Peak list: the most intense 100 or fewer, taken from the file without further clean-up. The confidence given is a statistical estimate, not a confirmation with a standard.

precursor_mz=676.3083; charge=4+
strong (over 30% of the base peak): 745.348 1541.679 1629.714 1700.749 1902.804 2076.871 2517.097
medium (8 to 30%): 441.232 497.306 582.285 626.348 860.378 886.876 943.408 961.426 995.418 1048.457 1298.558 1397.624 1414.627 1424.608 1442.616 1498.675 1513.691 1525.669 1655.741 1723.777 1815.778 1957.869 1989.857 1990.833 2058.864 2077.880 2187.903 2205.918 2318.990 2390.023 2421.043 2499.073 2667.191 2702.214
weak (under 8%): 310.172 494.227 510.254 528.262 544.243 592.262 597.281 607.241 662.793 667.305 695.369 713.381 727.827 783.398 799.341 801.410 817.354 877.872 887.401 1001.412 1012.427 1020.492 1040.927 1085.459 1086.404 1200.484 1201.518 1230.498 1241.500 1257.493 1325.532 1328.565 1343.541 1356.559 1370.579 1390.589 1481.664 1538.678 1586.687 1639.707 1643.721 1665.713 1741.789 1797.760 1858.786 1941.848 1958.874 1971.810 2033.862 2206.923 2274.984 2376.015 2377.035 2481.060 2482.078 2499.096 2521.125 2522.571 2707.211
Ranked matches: unidentified

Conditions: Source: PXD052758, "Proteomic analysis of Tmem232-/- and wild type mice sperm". Organism(s): Mus musculus. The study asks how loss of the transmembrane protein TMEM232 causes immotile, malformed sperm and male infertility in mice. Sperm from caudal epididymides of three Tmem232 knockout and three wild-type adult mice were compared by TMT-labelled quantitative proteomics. Sample details: material: sperm from caudal epididymis; time: 8 weeks old; multiplexed genotypes: Tmem232 knockout and wild type. Proteolysis was carried out with trypsin. Recorded on timsTOF Pro. Peaks come from MaxQuant's processed lists, in which most multiply charged fragments are given as 1+.